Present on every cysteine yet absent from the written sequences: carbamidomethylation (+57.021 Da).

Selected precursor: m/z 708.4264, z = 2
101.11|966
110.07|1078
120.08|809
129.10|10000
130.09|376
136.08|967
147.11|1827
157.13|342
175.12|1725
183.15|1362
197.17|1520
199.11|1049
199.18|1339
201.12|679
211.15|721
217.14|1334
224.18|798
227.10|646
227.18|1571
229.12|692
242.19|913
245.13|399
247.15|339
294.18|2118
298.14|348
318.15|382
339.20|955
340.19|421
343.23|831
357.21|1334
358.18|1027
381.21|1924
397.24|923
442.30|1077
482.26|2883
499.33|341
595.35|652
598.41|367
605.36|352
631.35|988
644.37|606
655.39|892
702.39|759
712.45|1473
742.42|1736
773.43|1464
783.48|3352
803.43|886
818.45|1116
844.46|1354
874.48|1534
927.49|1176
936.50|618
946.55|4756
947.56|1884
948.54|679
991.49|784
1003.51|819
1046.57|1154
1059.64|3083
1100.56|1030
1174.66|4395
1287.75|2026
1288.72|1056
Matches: {"KLDLYANVRPVK": "90%"}
Chemical formula: C65H110N18O17; Precursor error: +6.1 ppm; Bond coverage: 10 of 11; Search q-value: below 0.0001; Precursor neutral mass: 1414.838 Da
Fragment annotation:
| m/z | ion |
|---|---|
| 129.10 | y1-H2O |
| 946.55 | y8 |
| 1174.66 | y10 |
| 783.48 | y7 |
| 1059.64 | y9 |
| 1287.75 | y11 |
| 147.11 | y1 |
| 712.45 | y6 |
| 357.21 | b3 |
| 818.45 | b7 |
| 136.08 | immonium Y |
| 101.11 | a1 |
| 339.20 | b3-H2O |
| 242.19 | b2 |
| 343.23 | y3 |
| 224.18 | b2-H2O |
| 644.37 | y11++ |
| 340.19 | b3-NH3 |
| 130.09 | y1-NH3 |
| 598.41 | y5 |
| 499.33 | y4 |

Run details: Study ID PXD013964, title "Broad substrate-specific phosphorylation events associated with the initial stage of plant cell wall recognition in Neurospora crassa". Source organism: Neurospora crassa. The sample: strain: FGSC 2489; genotype: wild type; medium: Vogel's salts, pre-grown on 2% sucrose; treatment: D-xylose; dose: 2 mM; time: 2 minute. The digesting enzyme was trypsin. The instrument in this experiment was Q Exactive.